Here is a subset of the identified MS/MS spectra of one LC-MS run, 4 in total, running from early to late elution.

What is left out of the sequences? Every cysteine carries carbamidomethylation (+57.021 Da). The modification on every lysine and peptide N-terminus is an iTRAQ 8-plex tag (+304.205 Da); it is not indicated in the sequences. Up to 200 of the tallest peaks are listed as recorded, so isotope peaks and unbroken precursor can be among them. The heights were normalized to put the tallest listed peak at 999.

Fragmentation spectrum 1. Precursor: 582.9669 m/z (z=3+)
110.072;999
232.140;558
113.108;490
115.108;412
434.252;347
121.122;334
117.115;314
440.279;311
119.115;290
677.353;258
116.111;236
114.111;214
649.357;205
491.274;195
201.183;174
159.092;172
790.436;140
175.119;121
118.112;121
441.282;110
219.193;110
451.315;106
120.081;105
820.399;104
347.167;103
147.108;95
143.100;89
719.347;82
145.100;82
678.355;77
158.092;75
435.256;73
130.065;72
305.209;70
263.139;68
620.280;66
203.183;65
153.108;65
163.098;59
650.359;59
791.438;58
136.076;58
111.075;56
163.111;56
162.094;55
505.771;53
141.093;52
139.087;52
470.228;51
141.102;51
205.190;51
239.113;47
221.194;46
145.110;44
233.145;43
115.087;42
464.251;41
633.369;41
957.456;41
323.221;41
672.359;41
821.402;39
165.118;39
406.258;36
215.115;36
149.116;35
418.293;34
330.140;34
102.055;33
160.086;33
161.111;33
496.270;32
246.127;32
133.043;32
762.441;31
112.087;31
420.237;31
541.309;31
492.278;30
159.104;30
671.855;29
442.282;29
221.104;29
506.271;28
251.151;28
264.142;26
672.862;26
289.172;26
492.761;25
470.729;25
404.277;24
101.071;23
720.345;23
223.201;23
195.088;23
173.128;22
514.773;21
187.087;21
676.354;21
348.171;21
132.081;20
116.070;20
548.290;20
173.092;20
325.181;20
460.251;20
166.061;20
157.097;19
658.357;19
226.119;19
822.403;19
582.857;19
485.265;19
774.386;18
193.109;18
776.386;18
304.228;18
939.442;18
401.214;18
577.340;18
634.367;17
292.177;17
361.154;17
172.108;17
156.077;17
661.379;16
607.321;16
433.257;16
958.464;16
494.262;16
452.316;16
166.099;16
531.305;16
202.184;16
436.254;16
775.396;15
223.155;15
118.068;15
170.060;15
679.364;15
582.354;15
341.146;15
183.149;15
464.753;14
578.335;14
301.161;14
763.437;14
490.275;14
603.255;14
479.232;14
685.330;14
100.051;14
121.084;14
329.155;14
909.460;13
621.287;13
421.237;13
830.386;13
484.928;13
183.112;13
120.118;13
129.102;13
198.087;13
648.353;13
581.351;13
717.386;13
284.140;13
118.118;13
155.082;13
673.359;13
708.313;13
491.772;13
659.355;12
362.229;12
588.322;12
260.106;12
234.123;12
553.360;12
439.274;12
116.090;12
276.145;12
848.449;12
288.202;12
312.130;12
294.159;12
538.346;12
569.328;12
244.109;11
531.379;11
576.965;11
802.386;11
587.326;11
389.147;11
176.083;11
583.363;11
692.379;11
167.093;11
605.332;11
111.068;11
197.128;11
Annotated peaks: 110.072 [imm. H]; 232.140 [y2+]; 113.108 [reporter ion]; 115.108 [reporter ion]; 434.252 [b1+]; 121.122 [reporter ion]; 117.115 [reporter ion]; 119.115 [reporter ion]; 677.353 [b3+]; 116.111 [reporter ion]; 114.111 [reporter ion]; 649.357 [a3+]; 491.274 [b2+]; 159.092 [imm. W]; 790.436 [b4+]; 175.119 [y1+]; 118.112 [reporter ion]; 820.399 [y7+]; 347.167 [y3+]; 719.347 [y6+]; 678.355 [b3+ iso1]; 158.092 [y1-NH3+]; 435.256 [b1+ iso1]; 305.209 [tag ion]; 620.280 [y5+]; 650.359 [a3+ iso1]; 791.438 [b4+ iso1]; 111.075 [imm. H iso1]; 505.771 [b6-H2O++]; 470.228 [y8-H2O++]; 239.113 [internal HT]; 233.145 [y2+ iso1]; 464.251 [b5++]; 957.456 [y8+]; 821.402 [y7+ iso1]; 406.258 [a1+]; 215.115 [y2-NH3+]; 330.140 [y3-NH3+]; 102.055 [imm. E]; 133.043 [imm. C(cam)]; 762.441 [a4+]; 112.087 [imm. R-NH3]; 492.278 [b2+ iso1]; 221.104 [internal HT-H2O]; 506.271 [b6-H2O++ iso1]; 251.151 [internal IH]; 470.729 [y8-H2O++ iso1]; 720.345 [y6+ iso1]; 514.773 [b6++]; 348.171 [y3+ iso1]; 460.251 [y4+]; 822.403 [y7+ iso2]; 939.442 [y8-H2O+]; 361.154 [internal TVC]; 958.464 [y8+ iso1]; 223.155 [internal IH-CO]; 679.364 [b3+ iso2]; 464.753 [b5++ iso1]; 603.255 [y5-NH3+]; 479.232 [y8++]; 329.155 [y3-H2O+]; 621.287 [y5+ iso1]; 120.118 [reporter ion]; 118.118 [reporter ion]; 260.106 [internal VC]; 244.109 [internal GW]; 576.965 [p-H2O+++]; 802.386 [y7-H2O+]; 389.147 [internal CIN(+0.98)]
Ranking:
1) EGWIHTVCIN(+0.98)GR (prob. 99%)
Modified residues: deamidation on N10 | Elemental formula: C69[13C]7H119N22[15N]O22S | Source protein: Complement factor H (CFH, P08603) | Stretches of unproven order: none

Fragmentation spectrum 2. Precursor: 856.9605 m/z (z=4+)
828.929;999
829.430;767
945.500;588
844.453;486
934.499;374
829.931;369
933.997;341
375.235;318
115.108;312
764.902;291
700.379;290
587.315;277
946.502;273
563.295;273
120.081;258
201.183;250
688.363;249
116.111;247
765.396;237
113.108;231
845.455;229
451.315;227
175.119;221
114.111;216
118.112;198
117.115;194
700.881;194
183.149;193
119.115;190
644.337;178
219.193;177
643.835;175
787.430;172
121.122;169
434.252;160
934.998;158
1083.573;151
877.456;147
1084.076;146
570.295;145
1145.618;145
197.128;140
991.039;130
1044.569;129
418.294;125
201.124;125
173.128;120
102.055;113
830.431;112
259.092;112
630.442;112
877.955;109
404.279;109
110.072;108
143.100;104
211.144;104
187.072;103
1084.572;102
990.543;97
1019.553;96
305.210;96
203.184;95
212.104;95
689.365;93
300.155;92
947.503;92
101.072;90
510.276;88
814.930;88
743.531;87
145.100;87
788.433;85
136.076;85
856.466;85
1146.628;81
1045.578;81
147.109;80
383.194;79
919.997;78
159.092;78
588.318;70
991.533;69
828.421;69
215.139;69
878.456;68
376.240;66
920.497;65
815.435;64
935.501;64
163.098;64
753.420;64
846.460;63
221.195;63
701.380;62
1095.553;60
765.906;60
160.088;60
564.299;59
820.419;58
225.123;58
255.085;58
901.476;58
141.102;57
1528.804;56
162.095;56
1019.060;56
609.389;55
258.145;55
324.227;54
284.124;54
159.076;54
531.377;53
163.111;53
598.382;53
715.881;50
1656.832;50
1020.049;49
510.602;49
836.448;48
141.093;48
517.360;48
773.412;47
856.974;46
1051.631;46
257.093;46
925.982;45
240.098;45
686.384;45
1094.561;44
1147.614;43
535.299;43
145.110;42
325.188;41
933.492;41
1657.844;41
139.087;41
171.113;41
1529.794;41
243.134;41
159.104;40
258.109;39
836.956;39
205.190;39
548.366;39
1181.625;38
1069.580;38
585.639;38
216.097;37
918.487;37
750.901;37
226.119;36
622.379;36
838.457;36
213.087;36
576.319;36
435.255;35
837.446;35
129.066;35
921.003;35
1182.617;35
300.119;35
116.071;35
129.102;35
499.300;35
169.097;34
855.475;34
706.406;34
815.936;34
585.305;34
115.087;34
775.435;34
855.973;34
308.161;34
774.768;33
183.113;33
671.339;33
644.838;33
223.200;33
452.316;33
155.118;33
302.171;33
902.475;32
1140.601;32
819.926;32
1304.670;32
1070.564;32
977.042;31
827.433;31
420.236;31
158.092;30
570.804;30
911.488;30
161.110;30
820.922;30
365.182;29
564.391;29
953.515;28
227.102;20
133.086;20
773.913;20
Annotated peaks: 828.929 [b11++]; 829.430 [b11++ iso1]; 945.500 [y9+]; 844.453 [y8+]; 934.499 [b13++ iso1]; 829.931 [b11++ iso2]; 933.997 [b13++]; 375.235 [y3+]; 115.108 [reporter ion]; 764.902 [b10++]; 700.379 [b9++]; 587.315 [y5+]; 946.502 [y9+ iso1]; 563.295 [b2+]; 688.363 [y6+]; 116.111 [reporter ion]; 113.108 [reporter ion]; 845.455 [y8+ iso1]; 175.119 [y1+]; 114.111 [reporter ion]; 118.112 [reporter ion]; 117.115 [reporter ion]; 700.881 [b9++ iso1]; 183.149 [internal PL-CO]; 119.115 [reporter ion]; 644.337 [b8++ iso1]; 643.835 [b8++]; 787.430 [y7+]; 121.122 [reporter ion]; 434.252 [b1+]; 934.998 [b13++ iso2]; 1083.573 [b16++]; 877.456 [b12++]; 1084.076 [b16++ iso1]; 1145.618 [y11+]; 197.128 [internal LT-H2O]; 991.039 [b14++ iso1]; 1044.569 [y10+]; 201.124 [internal TV]; 173.128 [internal TV-CO]; 102.055 [imm. E]; 830.431 [b11++ iso3]; 877.955 [b12++ iso1]; 211.144 [internal PL]; 187.072 [internal GE]; 1084.572 [b16++ iso2]; 990.543 [b14++]; 689.365 [y6+ iso1]; 300.155 [internal LGE]; 947.503 [y9+ iso2]; 101.072 [imm. Q]; 788.433 [y7+ iso1]; 1146.628 [y11+ iso1]; 1045.578 [y10+ iso1]; 588.318 [y5+ iso1]; 991.533 [b14++ iso2]; 215.139 [internal LT]; 878.456 [b12++ iso2]; 376.240 [y3+ iso1]; 935.501 [b13++ iso3]; 846.460 [y8+ iso2]; 701.380 [b9++ iso2]; 564.299 [b2+ iso1]; 820.419 [b11-NH3++]; 225.123 [internal LE-H2O]; 1528.804 [b10+]; 1019.060 [b15++]; 258.145 [internal VTG]; 324.227 [internal PLL]; 159.076 [internal TG]; 240.098 [internal EQ-H2O]; 535.299 [a2+]; 171.113 [internal LG]; 1529.794 [b10+ iso1]; 243.134 [internal LE]; 258.109 [internal EQ]; 1181.625 [b18-H2O++]; 1069.580 [y20++]; 226.119 [internal QP]; 213.087 [internal PD]; 435.255 [b1+ iso1]; 300.119 [internal PDS]; 183.113 [internal TV-H2O]; 671.339 [y6-NH3+]; 644.838 [b8++ iso2]; 302.171 [internal TVT]; 819.926 [b11-H2O++]; 827.433 [y8-NH3+]; 158.092 [y1-NH3+]; 820.922 [b11-NH3++ iso1]; 227.102 [internal EP]
Ranking:
1) EEPPRPEFLEQPLLGELTVTGVTPDSLR selected as M+1 (prob. 99%)
Modified residues: only the fixed ones | Elemental formula: C146[13C]7H247N38[15N]O49 | Source protein: Tenascin-X (TNXB, P22105) | Stretches of unproven order: P3-F8, P24-D25, S26-L27

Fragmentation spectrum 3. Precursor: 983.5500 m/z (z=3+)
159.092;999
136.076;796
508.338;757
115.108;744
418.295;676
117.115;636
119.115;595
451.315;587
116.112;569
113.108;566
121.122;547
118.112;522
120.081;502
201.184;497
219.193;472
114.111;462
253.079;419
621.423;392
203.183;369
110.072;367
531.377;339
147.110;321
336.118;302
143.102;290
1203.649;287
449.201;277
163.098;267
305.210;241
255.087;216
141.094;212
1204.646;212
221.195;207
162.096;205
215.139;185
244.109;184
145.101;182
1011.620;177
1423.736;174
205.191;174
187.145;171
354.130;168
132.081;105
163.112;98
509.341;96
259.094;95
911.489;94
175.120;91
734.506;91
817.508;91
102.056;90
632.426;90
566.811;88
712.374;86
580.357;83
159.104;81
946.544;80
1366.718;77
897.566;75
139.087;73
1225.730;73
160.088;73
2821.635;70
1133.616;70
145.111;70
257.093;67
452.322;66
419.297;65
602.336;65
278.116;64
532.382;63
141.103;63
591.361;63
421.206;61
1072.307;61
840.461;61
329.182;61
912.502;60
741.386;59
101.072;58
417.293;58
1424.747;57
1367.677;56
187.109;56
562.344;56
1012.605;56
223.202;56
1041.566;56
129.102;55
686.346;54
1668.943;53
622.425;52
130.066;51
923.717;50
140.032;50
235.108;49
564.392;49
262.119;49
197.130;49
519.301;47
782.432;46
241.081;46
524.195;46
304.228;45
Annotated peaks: 159.092 [imm. W]; 136.076 [imm. Y]; 508.338 [y2+]; 115.108 [reporter ion]; 418.295 [b1+]; 117.115 [reporter ion]; 119.115 [reporter ion]; 451.315 [y1+]; 116.112 [reporter ion]; 113.108 [reporter ion]; 121.122 [reporter ion]; 118.112 [reporter ion]; 114.111 [reporter ion]; 621.423 [y3+]; 531.377 [b2+]; 1203.649 [b9+]; 305.210 [tag ion]; 1204.646 [b9+ iso1]; 1011.620 [y6+]; 1423.736 [b11+]; 509.341 [y2+ iso1]; 734.506 [y4+]; 817.508 [b5+]; 632.426 [b3+]; 946.544 [b6+]; 1366.718 [b10+]; 897.566 [y5+]; 1225.730 [y8+]; 452.322 [y1+ iso1]; 419.297 [b1+ iso1]; 532.382 [b2+ iso1]; 329.182 [internal TIN]; 101.072 [imm. Q]; 1424.747 [b11+ iso1]; 622.425 [y3+ iso1]
Ranking:
1) IITGQEEGAYGWITINYLLGK selected as M+1 (prob. 99%)
Modified residues: only the fixed ones | Elemental formula: C123[13C]14H215N31[15N]2O38 | Source protein: Ectonucleoside triphosphate diphosphohydrolase 1 (ENTPD1, P49961) | Stretches of unproven order: G4-Q5, E7-A9, W12-I13, T14-I15

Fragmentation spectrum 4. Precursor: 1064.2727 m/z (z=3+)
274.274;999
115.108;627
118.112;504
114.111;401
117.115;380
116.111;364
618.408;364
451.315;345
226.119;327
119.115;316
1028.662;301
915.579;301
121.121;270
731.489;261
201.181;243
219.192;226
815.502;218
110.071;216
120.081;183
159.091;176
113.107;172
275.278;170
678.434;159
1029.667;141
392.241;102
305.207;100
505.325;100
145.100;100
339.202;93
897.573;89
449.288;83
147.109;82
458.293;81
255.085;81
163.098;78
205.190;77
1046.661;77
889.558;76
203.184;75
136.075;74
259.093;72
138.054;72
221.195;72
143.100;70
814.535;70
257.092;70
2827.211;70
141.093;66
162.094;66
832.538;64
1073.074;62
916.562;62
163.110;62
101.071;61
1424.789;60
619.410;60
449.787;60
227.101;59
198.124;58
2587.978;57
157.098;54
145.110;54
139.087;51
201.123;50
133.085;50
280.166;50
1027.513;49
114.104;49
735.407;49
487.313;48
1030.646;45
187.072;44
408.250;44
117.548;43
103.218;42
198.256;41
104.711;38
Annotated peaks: 115.108 [reporter ion]; 118.112 [reporter ion]; 114.111 [reporter ion]; 117.115 [reporter ion]; 116.111 [reporter ion]; 618.408 [b3+]; 451.315 [y1+]; 119.115 [reporter ion]; 1028.662 [b7-H2O+]; 915.579 [b6-H2O+]; 121.121 [reporter ion]; 731.489 [b4+]; 815.502 [y4+]; 110.071 [imm. H]; 159.091 [imm. W]; 113.107 [reporter ion]; 678.434 [y3+]; 1029.667 [b7-H2O+ iso1]; 392.241 [b1+]; 305.207 [tag ion]; 505.325 [b2+]; 339.202 [internal IPQ]; 1046.661 [b7+]; 814.535 [b5-H2O+]; 832.538 [b5+]; 101.071 [imm. Q]; 619.410 [b3+ iso1]; 114.104 [reporter ion]; 487.313 [b2-H2O+]; 408.250 [y4++]
Ranking:
1) SLLLTTIPQIGSTEWSETLHNLK selected as M+1 (prob. 90%)
Modified residues: only the fixed ones | Elemental formula: C130[13C]14H237N35[15N]2O43 | Source protein: S-methyl-5'-thioadenosine phosphorylase (MTAP, Q13126) | Stretches of unproven order: T6-I7, P8-L19, N21-L22

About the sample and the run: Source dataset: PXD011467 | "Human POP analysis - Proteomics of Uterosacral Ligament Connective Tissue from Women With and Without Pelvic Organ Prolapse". organism=Homo sapiens. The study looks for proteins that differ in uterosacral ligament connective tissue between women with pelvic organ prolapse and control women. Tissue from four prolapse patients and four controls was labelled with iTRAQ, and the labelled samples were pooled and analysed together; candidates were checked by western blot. Experimental condition: material: uterosacral ligament connective tissue. The proteins had been digested by trypsin. Acquisition was done on Q Exactive.